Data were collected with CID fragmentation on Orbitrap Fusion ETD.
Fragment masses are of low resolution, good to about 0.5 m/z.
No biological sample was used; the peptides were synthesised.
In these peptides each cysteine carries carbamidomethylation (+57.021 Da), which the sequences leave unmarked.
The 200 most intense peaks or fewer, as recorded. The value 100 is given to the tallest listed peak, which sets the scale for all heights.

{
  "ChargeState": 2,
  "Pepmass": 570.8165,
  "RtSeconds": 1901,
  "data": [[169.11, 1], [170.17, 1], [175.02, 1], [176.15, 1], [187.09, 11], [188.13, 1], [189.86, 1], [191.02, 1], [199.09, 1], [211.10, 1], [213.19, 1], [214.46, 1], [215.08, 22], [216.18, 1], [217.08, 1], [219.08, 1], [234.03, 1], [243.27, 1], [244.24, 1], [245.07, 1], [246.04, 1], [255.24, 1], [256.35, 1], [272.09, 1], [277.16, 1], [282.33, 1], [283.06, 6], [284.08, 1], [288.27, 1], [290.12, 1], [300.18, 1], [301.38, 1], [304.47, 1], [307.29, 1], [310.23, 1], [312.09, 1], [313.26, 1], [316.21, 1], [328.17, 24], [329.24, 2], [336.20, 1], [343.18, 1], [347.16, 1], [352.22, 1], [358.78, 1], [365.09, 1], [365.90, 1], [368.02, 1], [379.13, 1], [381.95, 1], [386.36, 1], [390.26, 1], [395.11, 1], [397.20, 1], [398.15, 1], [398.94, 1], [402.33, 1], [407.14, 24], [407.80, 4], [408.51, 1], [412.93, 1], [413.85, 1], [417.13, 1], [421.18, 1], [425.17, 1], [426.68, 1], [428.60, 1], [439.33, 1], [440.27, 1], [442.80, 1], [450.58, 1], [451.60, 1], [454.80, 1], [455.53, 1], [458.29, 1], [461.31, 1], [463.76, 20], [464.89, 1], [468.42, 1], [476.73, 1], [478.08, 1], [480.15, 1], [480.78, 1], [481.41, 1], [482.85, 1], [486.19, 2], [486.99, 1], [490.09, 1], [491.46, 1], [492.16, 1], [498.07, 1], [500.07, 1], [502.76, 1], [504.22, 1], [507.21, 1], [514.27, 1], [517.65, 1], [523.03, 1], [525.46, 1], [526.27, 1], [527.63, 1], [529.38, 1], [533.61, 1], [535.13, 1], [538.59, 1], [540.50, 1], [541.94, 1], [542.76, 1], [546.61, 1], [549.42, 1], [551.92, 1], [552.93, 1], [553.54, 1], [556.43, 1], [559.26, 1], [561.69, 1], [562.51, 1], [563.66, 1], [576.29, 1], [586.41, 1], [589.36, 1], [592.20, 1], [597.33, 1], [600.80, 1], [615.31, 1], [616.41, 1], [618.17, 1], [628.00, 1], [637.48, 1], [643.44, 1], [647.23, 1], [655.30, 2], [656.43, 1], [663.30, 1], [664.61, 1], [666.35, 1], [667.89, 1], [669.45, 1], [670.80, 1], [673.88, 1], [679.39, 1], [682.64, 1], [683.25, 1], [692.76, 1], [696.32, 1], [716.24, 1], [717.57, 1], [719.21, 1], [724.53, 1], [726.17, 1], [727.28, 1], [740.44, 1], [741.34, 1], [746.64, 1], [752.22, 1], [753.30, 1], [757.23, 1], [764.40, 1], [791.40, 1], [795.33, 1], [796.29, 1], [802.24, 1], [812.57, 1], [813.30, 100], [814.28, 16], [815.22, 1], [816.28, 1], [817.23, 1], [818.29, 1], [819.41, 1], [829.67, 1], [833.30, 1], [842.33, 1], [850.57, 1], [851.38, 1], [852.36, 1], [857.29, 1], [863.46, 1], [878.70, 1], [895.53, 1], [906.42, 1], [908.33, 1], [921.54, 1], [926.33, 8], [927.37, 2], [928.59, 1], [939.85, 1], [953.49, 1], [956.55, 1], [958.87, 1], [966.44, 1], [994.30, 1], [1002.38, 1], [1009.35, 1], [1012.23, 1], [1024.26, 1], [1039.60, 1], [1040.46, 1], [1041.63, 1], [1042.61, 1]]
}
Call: TLIPTEPVDR
Probability: 90%
Explained intensity: 87%; Cleavages seen: 3 of 9; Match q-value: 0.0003; Observed mass: 1139.618 Da; Order taken from the database: T1-L2, P4-E6, P7-R10
Marked peaks: 486.19 [y4+] | 813.30 [y7+] | 926.33 [y8+] | 463.76 [y8++] | 215.08 [b2+] | 328.17 [b3+] | 187.09 [a2+] | 407.14 [b4-H2O+ or y7++] | 486.99 [y4+ 13C] | 814.28 [y7+ 13C] | 927.37 [y8+ 13C]